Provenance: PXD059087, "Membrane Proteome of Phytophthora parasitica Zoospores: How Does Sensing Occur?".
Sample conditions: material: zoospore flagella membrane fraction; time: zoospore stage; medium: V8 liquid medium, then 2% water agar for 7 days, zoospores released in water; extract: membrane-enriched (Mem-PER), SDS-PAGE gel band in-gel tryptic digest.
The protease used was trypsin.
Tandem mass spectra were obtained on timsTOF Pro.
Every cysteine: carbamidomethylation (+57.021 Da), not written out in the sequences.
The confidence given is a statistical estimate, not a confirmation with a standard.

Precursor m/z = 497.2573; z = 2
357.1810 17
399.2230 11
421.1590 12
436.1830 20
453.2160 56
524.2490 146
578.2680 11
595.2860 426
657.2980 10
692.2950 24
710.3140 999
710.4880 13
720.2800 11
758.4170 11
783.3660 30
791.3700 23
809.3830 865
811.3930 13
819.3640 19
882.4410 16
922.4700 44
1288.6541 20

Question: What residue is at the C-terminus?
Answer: Arginine, symbol R.

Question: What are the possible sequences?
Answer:
  ALVDAAYDR (confidence 99%)

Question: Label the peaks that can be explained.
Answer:
* 710.3140 = y6
* 809.3830 = y7
* 595.2860 = y5
* 524.2490 = y4
* 453.2160 = y3
* 922.4700 = y8
* 791.3700 = y7-H2O
* 436.1830 = y3-NH3
* 357.1810 = int. VDAA
* 399.2230 = b4

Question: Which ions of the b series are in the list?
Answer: b4.

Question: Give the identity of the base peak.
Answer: The identity of the m/z 710.3140 peak is y6: the last 6 residues (DAAYDR), charge 1+.

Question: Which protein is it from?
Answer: EF-hand domain-containing protein (L914_10993, W2N6S7), residues 415 to 423 (shared; other genes: 1).

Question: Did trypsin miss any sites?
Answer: No, none.